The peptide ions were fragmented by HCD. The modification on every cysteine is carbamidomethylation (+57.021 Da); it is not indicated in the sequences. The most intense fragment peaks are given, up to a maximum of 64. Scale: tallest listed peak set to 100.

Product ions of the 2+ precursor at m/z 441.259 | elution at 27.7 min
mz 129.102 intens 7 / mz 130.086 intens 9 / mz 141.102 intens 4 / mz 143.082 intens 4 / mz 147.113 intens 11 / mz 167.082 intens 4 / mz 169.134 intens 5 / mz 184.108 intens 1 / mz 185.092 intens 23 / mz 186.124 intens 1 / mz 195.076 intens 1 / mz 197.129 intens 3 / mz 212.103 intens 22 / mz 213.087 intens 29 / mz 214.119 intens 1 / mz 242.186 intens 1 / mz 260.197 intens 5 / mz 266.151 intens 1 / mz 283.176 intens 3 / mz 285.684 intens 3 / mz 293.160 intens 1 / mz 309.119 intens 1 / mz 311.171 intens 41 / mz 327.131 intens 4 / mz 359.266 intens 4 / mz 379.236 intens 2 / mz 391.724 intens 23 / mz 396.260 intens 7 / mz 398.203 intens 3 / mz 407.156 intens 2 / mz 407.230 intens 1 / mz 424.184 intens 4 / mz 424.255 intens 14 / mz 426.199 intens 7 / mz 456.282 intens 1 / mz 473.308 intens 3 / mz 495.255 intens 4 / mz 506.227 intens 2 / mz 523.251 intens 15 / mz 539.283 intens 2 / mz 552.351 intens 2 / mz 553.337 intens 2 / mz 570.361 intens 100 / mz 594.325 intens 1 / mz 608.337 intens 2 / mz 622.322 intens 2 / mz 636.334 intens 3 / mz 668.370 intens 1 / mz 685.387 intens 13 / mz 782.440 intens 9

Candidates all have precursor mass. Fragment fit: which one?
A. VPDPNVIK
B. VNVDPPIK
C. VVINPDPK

Option: A; peptide: VPDPNVIK.

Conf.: very strong
Peaks accounted for: 129.10 y1-H2O, 130.09 y1-NH3, 147.11 y1, 169.13 a2, 184.11 int. PN-CO, 185.09 int. PD-CO, 186.12 int. NV-CO, 197.13 b2, 212.10 int. PN, 213.09 int. PD, 214.12 int. NV, 242.19 y2-H2O, 260.20 y2, 285.68 y5 2+, 311.17 int. PNV, 327.13 int. DPN, 359.27 y3, 391.72 y7 2+, 424.18 int. PDPN, 424.26 int. PNVI, 426.20 int. DPNV, 456.28 y4-NH3, 473.31 y4, 495.26 a5, 506.23 b5-NH3, 523.25 b5, 553.34 y5-NH3, 570.36 y5, 594.33 a6, 622.32 b6, 636.33 int. PDPNVI, 685.39 y6, 782.44 y7